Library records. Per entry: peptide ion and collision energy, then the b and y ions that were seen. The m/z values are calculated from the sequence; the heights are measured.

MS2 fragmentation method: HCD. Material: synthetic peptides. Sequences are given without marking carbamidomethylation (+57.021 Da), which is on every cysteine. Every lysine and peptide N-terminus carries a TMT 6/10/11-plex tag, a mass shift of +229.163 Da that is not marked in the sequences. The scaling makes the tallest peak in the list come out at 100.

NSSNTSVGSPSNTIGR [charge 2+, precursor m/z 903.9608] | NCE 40
> 175.12; 97 <y1>
> 232.14; 29 <y2>
> 344.21; 100 <b1>
> 345.22; 33 <y3>
> 431.25; 56 <b2>
> 446.27; 22 <y4>
> 518.28; 40 <b3>
> 560.32; 13 <y5>
> 632.32; 63 <b4>
> 647.35; 7 <y6>
> 732.36; 4 <y15^2+>
> 733.37; 51 <b5>
> 744.40; 57 <y7>
> 820.40; 85 <b6>
> 831.43; 18 <y8>
> 888.45; 56 <y9>
> 919.47; 38 <b7>
> 976.49; 41 <b8>
> 987.52; 30 <y10>
> 1063.52; 49 <b9>
> 1074.55; 38 <y11>
> 1175.60; 24 <y12>
> 1247.61; 4 <b11>
> 1289.64; 16 <y13>
> 1361.65; 4 <b12>
> 1376.68; 16 <y14>
> 1463.71; 21 <y15>

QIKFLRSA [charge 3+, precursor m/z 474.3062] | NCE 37
> 120.08; 21 <imm F>
> 177.09; 24 <y2>
> 333.19; 8 <y3>
> 358.23; 39 <b1>
> 414.79; 100 <b3^2+>
> 446.27; 7 <y4>
> 471.31; 12 <b2>
> 475.80; 15 <y6^2+>
> 488.32; 98 <b4^2+>
> 532.34; 28 <y7^2+>
> 544.87; 51 <b5^2+>
> 593.34; 12 <y5>
> 950.60; 2 <y6>
> 1063.68; 2 <y7>

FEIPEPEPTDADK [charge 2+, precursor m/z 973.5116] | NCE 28
> 376.28; 43 <y1>
> 377.24; 9 <b1>
> 438.24; 2 <y6^2+>
> 491.30; 4 <y2>
> 506.28; 57 <b2>
> 551.28; 3 <y8^2+>
> 562.34; 31 <y3>
> 619.37; 100 <b3>
> 664.33; 5 <y10^2+>
> 677.37; 3 <y4>
> 716.42; 3 <b4>
> 720.87; 2 <y11^2+>
> 845.46; 28 <b5>
> 875.47; 23 <y6>
> 1071.56; 9 <b7>
> 1101.56; 26 <y8>
> 1230.61; 2 <y9>
> 1327.66; 60 <y10>
> 1384.68; 9 <b10>
> 1440.74; 5 <y11>
> 1569.78; 2 <y12>
> 1570.75; 7 <b12>

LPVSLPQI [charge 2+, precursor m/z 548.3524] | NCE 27
> 132.10; 2 <y1>
> 260.16; 2 <y2>
> 343.25; 12 <b1>
> 357.21; 73 <y3>
> 539.38; 6 <b3>
> 626.41; 25 <b4>
> 739.49; 100 <b5>
> 964.60; 5 <b7>

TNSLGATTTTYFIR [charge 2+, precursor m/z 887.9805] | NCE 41
> 175.12; 100 <y1>
> 288.20; 15 <y2>
> 331.22; 41 <b1>
> 435.27; 13 <y3>
> 445.26; 38 <b2>
> 532.29; 53 <b3>
> 598.33; 12 <y4>
> 645.38; 31 <b4>
> 699.38; 9 <y5>
> 702.40; 39 <b5>
> 773.44; 40 <b6>
> 800.43; 7 <y6>
> 874.48; 19 <b7>
> 901.48; 7 <y7>
> 975.53; 7 <b8>
> 1002.53; 7 <y8>
> 1073.56; 4 <y9>
> 1076.58; 4 <b9>
> 1130.58; 19 <y10>
> 1177.63; 6 <b10>
> 1243.67; 7 <y11>
> 1330.70; 5 <y12>
> 1340.69; 2 <b11>
> 1444.74; 4 <y13>
> 1600.84; 1 <b13>

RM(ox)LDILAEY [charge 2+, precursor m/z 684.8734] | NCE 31
> 182.08; 25 <y1>
> 311.12; 8 <y2>
> 381.21; 73 <b4^2+>
> 382.16; 5 <y3>
> 386.27; 4 <b1>
> 437.75; 24 <b5^2+>
> 494.30; 63 <b6^2+>
> 495.24; 1 <y4>
> 529.82; 66 <b7^2+>
> 594.34; 100 <b8^2+>
> 608.33; 3 <y5>
> 646.39; 1 <b3>
> 761.42; 18 <b4>
> 874.50; 13 <b5>
> 987.59; 15 <b6>
> 1058.62; 16 <b7>
> 1187.67; 6 <b8>

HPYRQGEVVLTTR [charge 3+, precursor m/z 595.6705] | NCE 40
> 175.12; 100 <y1>
> 184.12; 3 <b1^2+>
> 276.17; 7 <y2>
> 367.23; 72 <b1>
> 377.21; 10 <y3>
> 392.23; 14 <b4^2+>
> 490.30; 19 <y4>
> 549.29; 42 <b7^2+>
> 579.83; 5 <y10^2+>
> 589.37; 22 <y5>
> 598.82; 36 <b8^2+>
> 627.35; 15 <b3>
> 648.36; 31 <b9^2+>
> 661.36; 12 <y11^2+>
> 688.44; 22 <y6>
> 704.90; 12 <b10^2+>
> 709.89; 66 <y12^2+>
> 805.95; 9 <b12^2+>
> 817.48; 8 <y7>
> 874.50; 27 <y8>
> 1002.56; 21 <y9>
> 1196.64; 5 <b8>

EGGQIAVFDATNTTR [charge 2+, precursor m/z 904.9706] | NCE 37
> 175.12; 34 <y1>
> 276.17; 11 <y2>
> 359.21; 38 <b1>
> 377.21; 7 <y3>
> 416.23; 13 <b2>
> 473.26; 19 <b3>
> 491.26; 7 <y4>
> 592.30; 6 <y5>
> 601.31; 65 <b4>
> 663.34; 100 <y6>
> 714.40; 34 <b5>
> 778.37; 7 <y7>
> 785.44; 47 <b6>
> 884.50; 24 <b7>
> 925.44; 10 <y8>
> 1024.51; 8 <y9>
> 1031.57; 5 <b8>
> 1095.54; 15 <y10>
> 1146.60; 19 <b9>
> 1208.63; 7 <y11>
> 1217.64; 4 <b10>
> 1318.68; 2 <b11>
> 1336.69; 2 <y12>
> 1393.71; 3 <y13>
> 1432.73; 2 <b12>
> 1450.73; 11 <y14>
> 1634.82; 3 <b14>

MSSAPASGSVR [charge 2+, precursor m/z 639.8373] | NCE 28
> 175.12; 61 <y1>
> 274.19; 8 <y2>
> 361.21; 59 <b1>
> 448.24; 22 <b2>
> 535.27; 21 <b3>
> 606.31; 73 <b4>
> 673.36; 57 <y7>
> 744.40; 14 <y8>
> 774.40; 18 <b6>
> 831.43; 21 <y9>
> 861.43; 21 <b7>
> 918.46; 100 <y10>
> 1005.49; 36 <b9>
> 1104.56; 34 <b10>

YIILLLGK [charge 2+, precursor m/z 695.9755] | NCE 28
> 376.28; 22 <y1>
> 393.23; 46 <b1>
> 433.30; 100 <y2>
> 506.32; 48 <b2>
> 546.38; 60 <y3>
> 619.40; 55 <b3>
> 659.47; 55 <y4>
> 732.49; 56 <b4>
> 772.55; 48 <y5>
> 845.57; 48 <b5>
> 885.63; 38 <y6>
> 958.65; 47 <b6>
> 998.72; 25 <y7>
> 1015.68; 8 <b7>

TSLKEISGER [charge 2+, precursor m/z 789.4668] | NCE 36
> 175.12; 100 <y1>
> 331.22; 23 <b1>
> 361.18; 9 <y3>
> 418.25; 15 <b2>
> 448.22; 17 <y4>
> 509.32; 15 <b5^2+>
> 531.33; 10 <b3>
> 561.30; 47 <y5>
> 565.86; 14 <b6^2+>
> 580.85; 5 <y8^2+>
> 609.38; 8 <b7^2+>
> 624.36; 19 <y9^2+>
> 637.89; 7 <b8^2+>
> 690.34; 13 <y6>
> 702.41; 36 <b9^2+>
> 888.59; 14 <b4>
> 1017.63; 36 <b5>
> 1047.60; 13 <y7>
> 1130.72; 14 <b6>
> 1160.68; 9 <y8>
> 1217.75; 6 <b7>
> 1247.72; 33 <y9>
> 1274.77; 6 <b8>
> 1403.81; 63 <b9>